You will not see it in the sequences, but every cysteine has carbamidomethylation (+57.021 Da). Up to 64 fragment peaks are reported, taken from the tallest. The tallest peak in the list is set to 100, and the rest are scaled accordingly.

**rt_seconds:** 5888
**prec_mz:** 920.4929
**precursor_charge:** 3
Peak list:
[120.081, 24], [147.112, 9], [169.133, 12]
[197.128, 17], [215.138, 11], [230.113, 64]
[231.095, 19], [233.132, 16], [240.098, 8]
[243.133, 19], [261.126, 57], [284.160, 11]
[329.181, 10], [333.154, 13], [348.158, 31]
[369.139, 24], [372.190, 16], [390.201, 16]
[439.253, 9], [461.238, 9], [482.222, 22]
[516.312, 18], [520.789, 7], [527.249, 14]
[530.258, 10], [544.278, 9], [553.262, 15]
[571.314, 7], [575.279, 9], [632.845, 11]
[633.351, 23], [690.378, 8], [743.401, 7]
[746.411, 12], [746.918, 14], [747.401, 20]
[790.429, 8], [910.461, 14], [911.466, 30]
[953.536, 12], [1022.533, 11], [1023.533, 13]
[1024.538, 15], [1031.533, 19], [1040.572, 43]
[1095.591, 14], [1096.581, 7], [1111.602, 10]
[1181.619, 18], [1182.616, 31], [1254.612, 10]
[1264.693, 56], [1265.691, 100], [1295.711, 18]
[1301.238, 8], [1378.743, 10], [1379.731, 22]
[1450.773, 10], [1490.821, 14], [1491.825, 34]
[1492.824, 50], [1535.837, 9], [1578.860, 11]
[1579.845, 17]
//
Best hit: VVDPINSGRMLSPVLSALYGSSLQQK [probable, 90%]
Error: -4.3 ppm
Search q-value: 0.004
Fragment matches:
1182.616	b11+
747.401	y7+
516.312	y4+
1181.619	y11+
1024.538	y9+ isotope
910.461	y8+
1490.821	y14+
1023.533	y9+
1578.860	b15+
147.112	y1+
461.238	b9-NH3++
690.378	y6+

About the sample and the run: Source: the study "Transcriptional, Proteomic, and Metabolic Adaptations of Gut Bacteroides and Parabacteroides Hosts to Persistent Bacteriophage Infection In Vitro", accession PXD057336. Digested with trypsin. Instrument: Orbitrap Exploris 480; fragmentation: HCD.